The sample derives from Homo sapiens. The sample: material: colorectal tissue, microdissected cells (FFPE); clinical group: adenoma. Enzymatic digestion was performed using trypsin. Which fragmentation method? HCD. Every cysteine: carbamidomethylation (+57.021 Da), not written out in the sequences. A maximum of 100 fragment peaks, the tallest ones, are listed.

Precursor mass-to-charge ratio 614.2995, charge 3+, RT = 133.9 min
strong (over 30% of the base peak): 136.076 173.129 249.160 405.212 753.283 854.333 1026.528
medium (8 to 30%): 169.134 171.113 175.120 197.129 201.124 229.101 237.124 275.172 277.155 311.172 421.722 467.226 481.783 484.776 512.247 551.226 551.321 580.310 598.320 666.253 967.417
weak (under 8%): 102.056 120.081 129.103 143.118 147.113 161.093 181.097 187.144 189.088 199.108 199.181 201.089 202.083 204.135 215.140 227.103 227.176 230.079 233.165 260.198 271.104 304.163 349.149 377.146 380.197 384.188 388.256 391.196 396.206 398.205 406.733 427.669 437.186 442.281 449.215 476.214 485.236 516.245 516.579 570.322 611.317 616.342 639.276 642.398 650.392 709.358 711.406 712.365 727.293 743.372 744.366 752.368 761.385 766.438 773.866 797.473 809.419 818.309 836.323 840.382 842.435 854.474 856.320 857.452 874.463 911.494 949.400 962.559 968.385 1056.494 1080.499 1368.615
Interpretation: YLPVNSSLLTSDCSER
Posterior probability: 0.99
Molecular formula: C77H125N21O29S | Calculated monoisotopic mass: 1839.8673 Da | Bond coverage: 11 of 15 | Protein's organism: Homo sapiens
Explained peaks: 102.056 is immonium E, 136.076 is immonium Y, 175.120 is y1, 249.160 is a2, 277.155 is b2, 304.163 is y2, 311.172 is int. PVN, 377.146 is y6++, 391.196 is y3, 398.205 is int. PVNS, 427.669 is y7++, 485.236 is int. PVNSS, 551.226 is y4, 598.320 is int. PVNSSL, 666.253 is y5, 743.372 is b7-H2O, 753.283 is y6, 761.385 is b7, 773.866 is y14-H2O++, 836.323 is y7-H2O, 854.333 is y7, 874.463 is b8, 949.400 is y8-H2O, 967.417 is y8, 1080.499 is y9, 1368.615 is y12